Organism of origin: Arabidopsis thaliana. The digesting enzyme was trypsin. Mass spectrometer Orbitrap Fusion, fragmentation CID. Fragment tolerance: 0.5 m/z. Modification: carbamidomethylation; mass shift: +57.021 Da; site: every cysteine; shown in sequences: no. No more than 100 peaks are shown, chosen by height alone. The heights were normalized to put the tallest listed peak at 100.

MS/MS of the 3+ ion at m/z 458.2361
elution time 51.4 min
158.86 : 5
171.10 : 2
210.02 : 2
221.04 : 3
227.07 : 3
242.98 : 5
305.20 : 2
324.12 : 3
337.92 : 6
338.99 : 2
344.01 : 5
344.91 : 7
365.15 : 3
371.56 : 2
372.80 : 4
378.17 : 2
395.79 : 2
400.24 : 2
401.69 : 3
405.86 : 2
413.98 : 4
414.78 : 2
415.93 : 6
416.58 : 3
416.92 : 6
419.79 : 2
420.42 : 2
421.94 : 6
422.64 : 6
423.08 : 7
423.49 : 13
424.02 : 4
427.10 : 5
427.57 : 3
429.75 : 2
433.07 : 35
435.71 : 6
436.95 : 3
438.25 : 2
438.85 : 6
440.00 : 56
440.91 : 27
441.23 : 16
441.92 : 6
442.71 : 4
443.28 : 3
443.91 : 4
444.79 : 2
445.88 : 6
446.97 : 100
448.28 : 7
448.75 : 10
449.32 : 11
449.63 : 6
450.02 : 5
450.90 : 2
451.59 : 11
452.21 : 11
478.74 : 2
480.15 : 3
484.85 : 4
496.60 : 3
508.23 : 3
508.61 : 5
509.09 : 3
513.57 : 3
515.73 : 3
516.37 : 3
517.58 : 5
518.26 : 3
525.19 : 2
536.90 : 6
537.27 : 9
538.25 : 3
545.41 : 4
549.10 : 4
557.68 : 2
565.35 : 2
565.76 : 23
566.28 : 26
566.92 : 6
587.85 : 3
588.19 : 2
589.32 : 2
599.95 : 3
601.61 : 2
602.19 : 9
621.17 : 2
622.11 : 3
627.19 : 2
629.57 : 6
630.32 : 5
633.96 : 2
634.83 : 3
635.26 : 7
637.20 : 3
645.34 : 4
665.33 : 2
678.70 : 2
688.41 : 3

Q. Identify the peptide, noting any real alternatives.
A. NQDLFFKDFAK (fairly high, 85%) or another sequence or form (very low, 15%)

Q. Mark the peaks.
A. 446.97 b7++ | 451.59 y7++ | 566.28 y9++

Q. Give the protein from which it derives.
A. Peroxidase 31 (PER31, Q9LHA7), residues 280 to 290 (other genes whose proteins hold it: 1).

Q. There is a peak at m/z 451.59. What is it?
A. m/z 451.59, ion y7++, the last 7 residues (FFKDFAK), charge 2+.